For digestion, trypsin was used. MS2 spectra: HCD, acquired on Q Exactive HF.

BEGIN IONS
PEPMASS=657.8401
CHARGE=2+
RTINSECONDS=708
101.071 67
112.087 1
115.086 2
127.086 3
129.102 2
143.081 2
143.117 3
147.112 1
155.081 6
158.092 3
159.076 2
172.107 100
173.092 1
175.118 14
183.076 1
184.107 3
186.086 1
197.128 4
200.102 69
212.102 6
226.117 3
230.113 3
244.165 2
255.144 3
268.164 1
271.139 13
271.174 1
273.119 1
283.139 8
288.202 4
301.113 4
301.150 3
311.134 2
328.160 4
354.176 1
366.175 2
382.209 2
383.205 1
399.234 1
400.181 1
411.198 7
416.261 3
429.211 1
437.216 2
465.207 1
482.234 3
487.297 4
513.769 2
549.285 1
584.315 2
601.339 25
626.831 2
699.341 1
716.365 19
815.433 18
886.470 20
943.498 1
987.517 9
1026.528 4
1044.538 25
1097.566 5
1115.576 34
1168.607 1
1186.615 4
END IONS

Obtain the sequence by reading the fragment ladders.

Precursor record: m/z 657.8401 | charge 2+ | neutral mass 1313.666 Da.

y ladder, read from the C-terminal end, beginning with water plus a proton (19.018):
y1 175.118: +156.100 = R
y2 288.202: +113.084 = L/I
y3 416.261: +128.059 = Q
y4 487.297: +71.036 = A
y5 601.339: +114.042 = N
y6 716.365: +115.026 = D
y7 815.433: +99.068 = V
y8 886.470: +71.037 = A
y9 987.517: +101.047 = T
y10 1044.538: +57.021 = G
y11 1115.576: +71.038 = A
y12 1186.615: +71.039 = A
MH+ minus the last y ion: 128.06 = A with the terminal +57.02

b series, N-terminal residue first, counted from a proton (1.007):
b2 200.102: +199.095 = a mass that would fit A + Q
b3 271.139: +71.037 = A
b4 328.160: +57.021 = G
b5 429.211: +101.051 = T

It matches [+57.0215]-AAAGTAVDNAQLR, which is 1313.669 Da by calculation. The ladders do not distinguish L from I.

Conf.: 85%
Matched peaks:
y1 +R: 175.118
y2 +L: 288.202
y3 +Q: 416.261
y4 +A: 487.297
y5 +N: 601.339
y6 +D: 716.365
y7 +V: 815.433
y8 +A: 886.470
y9 +T: 987.517
y10 +G: 1044.538
y11 +A: 1115.576
y12 +A: 1186.615
b2 +[+57.0215]-AA: 200.102
b3 +A: 271.139
b4 +G: 328.160
b5 +T: 429.211
y1-NH3: 158.092
y2-NH3: 271.174
y3-NH3: 399.234
y5-NH3: 584.315
y6-NH3: 699.341
y10-H2O: 1026.528
y10-H2O^2+: 513.769
y11-H2O: 1097.566
y11-H2O^2+: 549.285
y12-H2O: 1168.607
b5-H2O: 411.198
b6-H2O: 482.234
a1: 101.071
a2: 172.107
internal-AA-CO: 115.086
internal-AA: 143.081
internal-TA-H2O: 155.081
internal-GT: 159.076
internal-TA: 173.092
internal-NA: 186.086
internal-AGT-H2O: 212.102
internal-AGT: 230.113
internal-DNA: 301.113
internal-AAGT: 301.150
internal-AVDN: 400.181
R-NH3 immonium: 112.087